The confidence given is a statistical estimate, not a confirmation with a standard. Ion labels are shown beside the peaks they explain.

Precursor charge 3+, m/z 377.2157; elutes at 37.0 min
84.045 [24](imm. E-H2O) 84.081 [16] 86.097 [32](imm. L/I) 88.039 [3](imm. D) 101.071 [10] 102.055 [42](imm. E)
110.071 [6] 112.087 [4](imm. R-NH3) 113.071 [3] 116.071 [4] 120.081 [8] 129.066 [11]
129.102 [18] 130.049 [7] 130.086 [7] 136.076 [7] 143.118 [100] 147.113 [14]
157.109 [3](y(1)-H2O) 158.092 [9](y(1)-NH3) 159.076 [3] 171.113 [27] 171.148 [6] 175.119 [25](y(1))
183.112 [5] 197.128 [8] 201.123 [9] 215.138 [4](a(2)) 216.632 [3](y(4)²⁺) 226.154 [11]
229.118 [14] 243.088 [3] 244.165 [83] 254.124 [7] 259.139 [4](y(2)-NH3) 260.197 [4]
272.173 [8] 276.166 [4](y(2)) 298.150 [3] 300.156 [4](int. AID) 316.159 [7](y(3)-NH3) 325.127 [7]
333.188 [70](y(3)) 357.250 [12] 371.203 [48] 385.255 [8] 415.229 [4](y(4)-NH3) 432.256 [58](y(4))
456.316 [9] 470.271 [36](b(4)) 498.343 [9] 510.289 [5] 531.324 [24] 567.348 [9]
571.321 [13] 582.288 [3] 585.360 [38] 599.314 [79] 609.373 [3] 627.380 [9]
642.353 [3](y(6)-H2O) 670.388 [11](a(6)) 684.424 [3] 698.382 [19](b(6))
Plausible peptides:
1) IERAIDVGTR, 0.99
PTMs: none
Chemical formula: C47H84N16O16
Calculated monoisotopic mass: 1128.6251 Da
Precursor error: +0.1 ppm
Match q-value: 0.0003
Protein: Isoform 3 of Endothelial differentiation-related factor 1 (EDF1, O60869-3)
Location: 124-133
Precursor neutral mass: 1128.625 Da

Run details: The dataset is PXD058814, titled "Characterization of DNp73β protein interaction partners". Source species: Homo sapiens. The study characterises the protein interaction partners of the p73 isoform DNp73beta. Saos-2 osteosarcoma cells were transduced with adenoviral vectors expressing DNp73beta, and co-immunoprecipitates were analysed by LC-MS/MS against control pull-downs, in two separate measurement batches. Conditions of this sample: strain: Saos-2; material: cells; extract: co-immunoprecipitate. Proteins were digested with trypsin. MS2 spectra: HCD, acquired on Q Exactive HF.